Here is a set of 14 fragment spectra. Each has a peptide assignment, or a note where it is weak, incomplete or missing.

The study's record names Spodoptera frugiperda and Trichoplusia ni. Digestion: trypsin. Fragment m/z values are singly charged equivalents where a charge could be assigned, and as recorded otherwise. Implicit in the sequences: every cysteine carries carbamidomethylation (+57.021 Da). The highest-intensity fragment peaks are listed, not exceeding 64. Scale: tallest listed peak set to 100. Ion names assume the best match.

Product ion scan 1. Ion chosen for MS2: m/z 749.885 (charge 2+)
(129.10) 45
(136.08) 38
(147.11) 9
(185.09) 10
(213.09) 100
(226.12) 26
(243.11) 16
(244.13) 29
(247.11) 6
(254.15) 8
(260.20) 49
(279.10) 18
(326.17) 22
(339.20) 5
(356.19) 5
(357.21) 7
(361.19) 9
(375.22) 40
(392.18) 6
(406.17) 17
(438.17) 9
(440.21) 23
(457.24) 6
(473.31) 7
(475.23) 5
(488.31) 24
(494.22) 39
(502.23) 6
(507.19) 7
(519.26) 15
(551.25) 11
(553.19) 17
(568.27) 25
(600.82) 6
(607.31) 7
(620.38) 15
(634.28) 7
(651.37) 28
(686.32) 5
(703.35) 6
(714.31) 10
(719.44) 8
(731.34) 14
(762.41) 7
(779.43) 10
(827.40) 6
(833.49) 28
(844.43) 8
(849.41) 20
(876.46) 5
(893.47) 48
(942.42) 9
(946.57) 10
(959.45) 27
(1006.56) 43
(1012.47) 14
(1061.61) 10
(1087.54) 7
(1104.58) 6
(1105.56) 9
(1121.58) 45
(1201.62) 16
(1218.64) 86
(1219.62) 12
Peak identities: y1-H2O at 129.10 | imm. Y at 136.08 | y1 at 147.11 | a2 at 247.11 | y2 at 260.20 | b3 at 438.17 | y4 at 473.31 | b4 at 553.19 | y5 at 620.38 | y6 at 719.44 | y7 at 833.49 | y8 at 946.57 | y9 at 1061.61
Proposed sequence: (pyro)-QYYDLNVFNVIK
ID confidence: near certain
Runners-up: n/a
Calculated mass: 1497.7504 Da
Explained intensity: 21%
Order not shown by the fragments: Q1-Y3, N9-V10

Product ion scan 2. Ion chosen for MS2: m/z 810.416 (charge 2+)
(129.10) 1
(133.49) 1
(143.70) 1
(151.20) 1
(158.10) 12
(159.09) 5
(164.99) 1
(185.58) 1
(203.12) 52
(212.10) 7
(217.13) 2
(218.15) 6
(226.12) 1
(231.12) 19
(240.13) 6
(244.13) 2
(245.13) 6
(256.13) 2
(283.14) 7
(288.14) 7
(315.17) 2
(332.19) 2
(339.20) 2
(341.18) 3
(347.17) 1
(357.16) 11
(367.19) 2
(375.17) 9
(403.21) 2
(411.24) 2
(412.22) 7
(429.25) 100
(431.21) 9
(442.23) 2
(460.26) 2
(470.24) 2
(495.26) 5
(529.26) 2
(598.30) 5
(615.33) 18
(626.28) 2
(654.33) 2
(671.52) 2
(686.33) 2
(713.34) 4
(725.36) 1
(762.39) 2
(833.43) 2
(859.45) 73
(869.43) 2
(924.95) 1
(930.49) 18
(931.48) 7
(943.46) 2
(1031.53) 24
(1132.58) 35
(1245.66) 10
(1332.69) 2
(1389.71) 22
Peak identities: y1-H2O at 129.10 | imm. W at 159.09 | a2 at 203.12 | int PN at 212.10 | int PF-CO at 217.13 | y2 at 218.15 | int VGS-H2O at 226.12 | b2 at 231.12 | int VGS at 244.13 | int PF at 245.13 | int PNA at 283.14 | b3 at 288.14 | y3-NH3 at 315.17 | y3 at 332.19 | a4 at 347.17 | b4-H2O at 357.16 | b4 at 375.17 | y4-H2O at 411.24 | y4-NH3 at 412.22 | y4 at 429.25 | int PFW at 431.21 | b5-H2O at 470.24 | y5-NH3 at 598.30 | y5 at 615.33 | int PFWPNA at 713.34 | y6 at 762.39 | y7 at 859.45 | y8 at 930.49 | y9 at 1031.53 | y10 at 1132.58 | y11 at 1245.66 | y12 at 1332.69 | y13 at 1389.71
Proposed sequence: MVGSLTTAPFWPNAK
ID confidence: near certain
Runners-up: n/a
Calculated mass: 1618.8177 Da
Explained intensity: 88%
Order not shown by the fragments: M1-V2, A14-K15

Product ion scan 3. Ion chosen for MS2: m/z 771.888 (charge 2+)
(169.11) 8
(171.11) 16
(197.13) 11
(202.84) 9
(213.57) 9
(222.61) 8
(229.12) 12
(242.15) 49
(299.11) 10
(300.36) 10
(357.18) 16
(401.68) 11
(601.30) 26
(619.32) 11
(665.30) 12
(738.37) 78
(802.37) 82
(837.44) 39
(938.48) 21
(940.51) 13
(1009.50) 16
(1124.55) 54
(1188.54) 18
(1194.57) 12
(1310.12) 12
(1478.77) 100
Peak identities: b2 at 171.11 | b3 at 242.15 | int GALD at 357.18 | y7^2+ at 401.68 | y6-CH4SO at 601.30 | y6 at 665.30 | y7-CH4SO at 738.37 | y7 at 802.37 | y8-CH4SO at 837.44 | y9-CH4SO at 938.48 | y11-CH4SO at 1124.55 | y11 at 1188.54
Proposed sequence: LGALDATVHQSM(ox)AGR
ID confidence: very likely
Runners-up: n/a
Calculated mass: 1541.7620 Da
Explained intensity: 64%
Order not shown by the fragments: L1-G2, D5-V8, Q10-R15

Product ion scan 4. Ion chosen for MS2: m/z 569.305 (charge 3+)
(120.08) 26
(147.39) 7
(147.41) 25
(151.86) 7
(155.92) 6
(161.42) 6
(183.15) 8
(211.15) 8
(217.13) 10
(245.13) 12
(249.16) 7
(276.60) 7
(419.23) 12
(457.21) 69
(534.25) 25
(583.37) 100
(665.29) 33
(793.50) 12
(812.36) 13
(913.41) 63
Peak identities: imm. F at 120.08 | int PI-CO at 183.15 | int PI at 211.15 | y4 at 419.23 | y8^2+ at 457.21 | y5 at 534.25 | b5 at 583.37 | y6 at 665.29 | b7 at 793.50 | y7 at 812.36 | y8 at 913.41
Proposed sequence: KPIMLPITFMDGNTK
ID confidence: very likely
Runners-up: n/a
Calculated mass: 1704.8943 Da
Explained intensity: 81%
Order not shown by the fragments: K1-L5, P6-I7, G12-K15

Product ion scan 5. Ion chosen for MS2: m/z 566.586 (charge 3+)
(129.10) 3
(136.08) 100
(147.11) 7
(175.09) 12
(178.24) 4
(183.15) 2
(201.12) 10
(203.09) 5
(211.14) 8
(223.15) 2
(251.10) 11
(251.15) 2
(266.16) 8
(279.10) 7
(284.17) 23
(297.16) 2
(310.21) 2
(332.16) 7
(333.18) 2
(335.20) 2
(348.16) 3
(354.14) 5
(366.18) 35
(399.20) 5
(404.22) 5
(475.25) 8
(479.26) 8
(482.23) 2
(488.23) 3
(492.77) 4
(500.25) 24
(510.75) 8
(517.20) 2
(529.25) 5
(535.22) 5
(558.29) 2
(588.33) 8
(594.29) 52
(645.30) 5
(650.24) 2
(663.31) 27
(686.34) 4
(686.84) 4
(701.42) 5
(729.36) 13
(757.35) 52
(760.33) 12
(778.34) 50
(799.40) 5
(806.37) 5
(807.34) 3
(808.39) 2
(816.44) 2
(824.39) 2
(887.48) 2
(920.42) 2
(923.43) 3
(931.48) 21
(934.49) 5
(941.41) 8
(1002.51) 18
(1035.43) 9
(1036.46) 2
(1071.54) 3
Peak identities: y1-H2O at 129.10 | imm. Y at 136.08 | y1 at 147.11 | a2 at 201.12 | int LH-CO at 223.15 | int DY-CO at 251.10 | int LH at 251.15 | y2-H2O at 266.16 | int DY at 279.10 | y2 at 284.17 | y5^2+ at 332.16 | b3-H2O at 348.16 | int TDH at 354.14 | b3 at 366.18 | y3 at 399.20 | b4 at 479.26 | y4-H2O at 482.23 | y4 at 500.25 | int YTDH at 517.20 | b5 at 594.29 | y5-H2O at 645.30 | y5 at 663.31 | a6 at 729.36 | b6 at 757.35 | y6-H2O at 760.33 | y6 at 778.34 | b7 at 920.42 | y7 at 941.41
Proposed sequence: DLHIDYYDYTDHK
ID confidence: near certain
Runners-up: n/a
Calculated mass: 1696.7369 Da
Explained intensity: 72%
Order not shown by the fragments: D1-H3

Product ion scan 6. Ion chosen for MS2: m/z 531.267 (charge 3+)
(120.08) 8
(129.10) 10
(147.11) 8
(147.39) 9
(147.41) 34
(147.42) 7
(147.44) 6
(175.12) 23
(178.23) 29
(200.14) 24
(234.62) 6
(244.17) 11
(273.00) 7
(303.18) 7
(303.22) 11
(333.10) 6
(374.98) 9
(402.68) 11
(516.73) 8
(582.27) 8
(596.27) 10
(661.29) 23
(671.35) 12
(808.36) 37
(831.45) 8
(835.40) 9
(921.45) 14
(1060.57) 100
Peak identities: imm. F at 120.08 | y1 at 175.12 | y2 at 303.18 | y5 at 661.29 | b6 at 671.35 | y6 at 808.36 | y7 at 921.45
Proposed sequence: KNNQSVIFEDNQR
ID confidence: very likely
Runners-up: n/a
Calculated mass: 1590.7750 Da
Explained intensity: 27%
Order not shown by the fragments: K1-V6, E9-N11

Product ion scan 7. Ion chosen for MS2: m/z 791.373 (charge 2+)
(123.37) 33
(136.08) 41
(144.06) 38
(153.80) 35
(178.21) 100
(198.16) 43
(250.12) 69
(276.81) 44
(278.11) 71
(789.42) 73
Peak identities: imm. Y at 136.08 | a2 at 250.12 | b2 at 278.11 | y8 at 789.42
Proposed sequence: NYTADEVATENGAVK
ID confidence: toss-up
Runners-up: n/a

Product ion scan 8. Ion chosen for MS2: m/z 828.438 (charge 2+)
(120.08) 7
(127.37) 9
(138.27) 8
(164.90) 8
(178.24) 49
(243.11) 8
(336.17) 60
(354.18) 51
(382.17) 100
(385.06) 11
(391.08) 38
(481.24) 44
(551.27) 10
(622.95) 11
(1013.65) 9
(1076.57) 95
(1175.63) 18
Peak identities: a4 at 354.18 | b4 at 382.17 | b5 at 481.24 | y10 at 1076.57 | y11 at 1175.63
Proposed sequence: (pyro)-QNGVVVGSDIAELLMK
ID confidence: toss-up
Runners-up: n/a

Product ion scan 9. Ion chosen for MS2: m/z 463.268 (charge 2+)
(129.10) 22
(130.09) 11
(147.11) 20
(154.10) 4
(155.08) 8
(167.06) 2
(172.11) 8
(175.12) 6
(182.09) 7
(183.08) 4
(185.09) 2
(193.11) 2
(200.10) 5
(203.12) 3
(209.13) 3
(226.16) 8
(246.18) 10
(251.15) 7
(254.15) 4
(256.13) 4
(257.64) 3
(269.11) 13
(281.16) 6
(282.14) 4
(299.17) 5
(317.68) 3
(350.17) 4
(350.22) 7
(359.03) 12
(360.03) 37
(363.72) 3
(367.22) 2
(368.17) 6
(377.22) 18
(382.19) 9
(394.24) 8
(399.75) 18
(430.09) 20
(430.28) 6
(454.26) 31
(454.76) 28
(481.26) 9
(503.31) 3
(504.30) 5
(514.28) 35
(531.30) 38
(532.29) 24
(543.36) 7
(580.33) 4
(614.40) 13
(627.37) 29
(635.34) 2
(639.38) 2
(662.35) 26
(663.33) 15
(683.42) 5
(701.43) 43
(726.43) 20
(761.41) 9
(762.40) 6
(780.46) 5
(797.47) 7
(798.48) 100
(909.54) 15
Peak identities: y1-H2O at 129.10 | y1-NH3 at 130.09 | y1 at 147.11 | a2 at 172.11 | b2-H2O at 182.09 | b2-NH3 at 183.08 | b2 at 200.10 | y2 at 246.18 | int IH at 251.15 | y4^2+ at 257.64 | int HM at 269.11 | b3-H2O at 281.16 | b3-NH3 at 282.14 | b3 at 299.17 | int VIH at 350.22 | y6^2+ at 363.72 | int HMV at 368.17 | y3 at 377.22 | int IHM at 382.19 | b4-H2O at 394.24 | prec-H2O^2+ at 454.26 | prec-NH3^2+ at 454.76 | int VIHM at 481.26 | y4 at 514.28 | b5-H2O at 531.30 | b5-NH3 at 532.29 | y5 at 627.37 | b6-H2O at 662.35 | b6-NH3 at 663.33 | y6 at 726.43 | b7-H2O at 761.41 | b7-NH3 at 762.40 | y7 at 797.47
Proposed sequence: QAVIHMVK
ID confidence: near certain
Runners-up: n/a
Calculated mass: 924.5215 Da
Explained intensity: 56%
Order not shown by the fragments: none

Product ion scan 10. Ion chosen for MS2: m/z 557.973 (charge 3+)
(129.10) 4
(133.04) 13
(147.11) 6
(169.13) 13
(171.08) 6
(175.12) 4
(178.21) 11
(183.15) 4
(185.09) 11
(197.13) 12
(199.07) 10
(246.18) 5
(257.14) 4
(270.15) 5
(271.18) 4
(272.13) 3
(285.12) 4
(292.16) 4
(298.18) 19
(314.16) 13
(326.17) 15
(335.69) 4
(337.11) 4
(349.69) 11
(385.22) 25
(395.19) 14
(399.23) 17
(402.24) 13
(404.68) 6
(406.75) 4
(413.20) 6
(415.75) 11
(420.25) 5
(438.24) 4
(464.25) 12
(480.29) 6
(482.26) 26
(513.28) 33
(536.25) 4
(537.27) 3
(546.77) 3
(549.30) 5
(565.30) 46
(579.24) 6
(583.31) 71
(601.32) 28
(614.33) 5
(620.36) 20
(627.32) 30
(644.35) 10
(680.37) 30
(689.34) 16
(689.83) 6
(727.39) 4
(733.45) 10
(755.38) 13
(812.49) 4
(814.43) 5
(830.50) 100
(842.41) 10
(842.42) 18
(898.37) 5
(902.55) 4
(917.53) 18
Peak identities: y1-H2O at 129.10 | y1 at 147.11 | y2 at 246.18 | b4^2+ at 257.14 | b2 at 272.13 | int SPL at 298.18 | b5^2+ at 314.16 | b3 at 385.22 | int SPLT at 399.23 | y8-H2O^2+ at 406.75 | b7-NH3^2+ at 413.20 | y8^2+ at 415.75 | y4 at 420.25 | b4 at 513.28 | y6 at 620.36 | b5 at 627.32 | y12^2+ at 644.35 | a6 at 727.39 | y7 at 733.45 | b6 at 755.38 | y8-H2O at 812.49 | y8 at 830.50 | b7 at 842.41 | y9 at 917.53
Proposed sequence: RDLQNQSPLTVSSVK
ID confidence: near certain
Runners-up: n/a
Calculated mass: 1670.8951 Da
Explained intensity: 45%
Order not shown by the fragments: R1-D2, T10-V11

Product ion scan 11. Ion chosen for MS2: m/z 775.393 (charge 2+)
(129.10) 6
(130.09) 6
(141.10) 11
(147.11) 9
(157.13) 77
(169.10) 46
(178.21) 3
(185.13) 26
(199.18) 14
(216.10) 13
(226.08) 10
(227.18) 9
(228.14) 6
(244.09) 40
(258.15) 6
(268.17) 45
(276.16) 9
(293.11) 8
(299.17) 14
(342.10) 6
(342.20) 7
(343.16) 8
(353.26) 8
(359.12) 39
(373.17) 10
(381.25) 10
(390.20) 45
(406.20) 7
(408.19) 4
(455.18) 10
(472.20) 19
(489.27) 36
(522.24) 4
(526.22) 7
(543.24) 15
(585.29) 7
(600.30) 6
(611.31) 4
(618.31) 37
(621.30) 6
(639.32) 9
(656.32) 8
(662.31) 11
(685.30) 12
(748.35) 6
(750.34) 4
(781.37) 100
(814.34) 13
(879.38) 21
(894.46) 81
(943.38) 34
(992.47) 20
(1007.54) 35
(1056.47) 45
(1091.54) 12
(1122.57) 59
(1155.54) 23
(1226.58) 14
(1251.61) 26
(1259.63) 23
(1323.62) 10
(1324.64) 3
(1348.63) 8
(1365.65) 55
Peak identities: y1-H2O at 129.10 | y1-NH3 at 130.09 | y1 at 147.11 | a2 at 157.13 | b2 at 185.13 | int LL-CO at 199.18 | int NE-CO at 216.10 | int NE-H2O at 226.08 | int LL at 227.18 | int IN at 228.14 | int NE at 244.09 | y2-H2O at 258.15 | y2 at 276.16 | int YE at 293.11 | b3 at 299.17 | int DLL at 342.20 | int EVN at 343.16 | int NED at 359.12 | y3-NH3 at 373.17 | y3 at 390.20 | int LYE at 406.20 | y4 at 489.27 | b5-NH3 at 526.22 | b5 at 543.24 | y5-H2O at 600.30 | y5 at 618.31 | b6 at 656.32 | y6 at 781.37 | y7 at 894.46 | y8 at 1007.54 | y9 at 1122.57 | y10 at 1251.61 | y11-NH3 at 1348.63 | y11 at 1365.65
Proposed sequence: AINEDLLYEVNEK
ID confidence: near certain
Runners-up: n/a
Calculated mass: 1548.7672 Da
Explained intensity: 65%
Order not shown by the fragments: A1-I2

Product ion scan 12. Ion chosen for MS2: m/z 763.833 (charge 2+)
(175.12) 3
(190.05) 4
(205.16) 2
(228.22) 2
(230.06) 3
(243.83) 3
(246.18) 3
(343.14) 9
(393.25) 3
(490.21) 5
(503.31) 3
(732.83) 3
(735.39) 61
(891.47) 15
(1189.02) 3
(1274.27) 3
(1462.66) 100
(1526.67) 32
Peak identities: y1 at 175.12 | b1 at 190.05 | y4 at 503.31 | y8 at 891.47
Proposed sequence: (ac)-M(ox)MAEDTTADATRR
ID confidence: likely
Runners-up: (ac)-MM(ox)AEDTTADATRR (long shot)
Positional isomers that this scan does not fully resolve.

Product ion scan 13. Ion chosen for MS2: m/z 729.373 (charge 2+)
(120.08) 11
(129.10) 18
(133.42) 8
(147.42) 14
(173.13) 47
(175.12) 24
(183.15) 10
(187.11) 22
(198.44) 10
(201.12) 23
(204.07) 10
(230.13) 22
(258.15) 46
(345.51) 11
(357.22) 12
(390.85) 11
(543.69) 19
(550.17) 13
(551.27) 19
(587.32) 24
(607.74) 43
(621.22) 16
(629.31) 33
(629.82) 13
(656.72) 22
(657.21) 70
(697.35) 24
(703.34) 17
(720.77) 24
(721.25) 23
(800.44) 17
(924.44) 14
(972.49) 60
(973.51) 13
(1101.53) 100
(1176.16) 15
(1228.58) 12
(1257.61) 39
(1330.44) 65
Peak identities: imm. F at 120.08 | a2 at 173.13 | y1 at 175.12 | b2 at 201.12 | b3 at 258.15 | b4 at 357.22 | y9^2+ at 551.27 | y11^2+ at 629.31 | y6 at 800.44 | y8 at 972.49 | y9 at 1101.53 | y11 at 1257.61
Proposed sequence: SLGVEGDFHILDR
ID confidence: near certain
Runners-up: n/a
Calculated mass: 1456.7310 Da
Explained intensity: 43%
Order not shown by the fragments: S1-L2, G6-D7, F8-D12

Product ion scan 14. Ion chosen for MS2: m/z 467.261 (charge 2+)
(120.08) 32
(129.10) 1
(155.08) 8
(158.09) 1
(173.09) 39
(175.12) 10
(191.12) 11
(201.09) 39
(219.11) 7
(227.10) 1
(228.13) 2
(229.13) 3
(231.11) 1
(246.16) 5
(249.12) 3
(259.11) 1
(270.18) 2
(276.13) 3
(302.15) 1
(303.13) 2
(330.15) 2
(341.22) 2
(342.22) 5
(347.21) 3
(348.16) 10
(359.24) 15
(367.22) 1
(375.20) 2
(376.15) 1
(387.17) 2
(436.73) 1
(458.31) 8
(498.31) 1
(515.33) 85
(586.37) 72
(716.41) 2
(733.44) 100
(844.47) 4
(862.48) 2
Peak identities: imm. F at 120.08 | y1-NH3 at 158.09 | a2 at 173.09 | y1 at 175.12 | int FA-CO at 191.12 | b2 at 201.09 | int FA at 219.11 | int AGV at 228.13 | y2-NH3 at 229.13 | y2 at 246.16 | int GVL at 270.18 | int FAG at 276.13 | b3-H2O at 330.15 | int AGVL at 341.22 | y3-NH3 at 342.22 | b3 at 348.16 | y3 at 359.24 | y7^2+ at 367.22 | int FAGV at 375.20 | y4 at 458.31 | y5-NH3 at 498.31 | y5 at 515.33 | y6 at 586.37 | y7-NH3 at 716.41 | y7 at 733.44 | y8-H2O at 844.47 | y8 at 862.48
Proposed sequence: AEFAGVLAR
ID confidence: near certain
Runners-up: n/a
Calculated mass: 932.5080 Da
Explained intensity: 95%
Order not shown by the fragments: none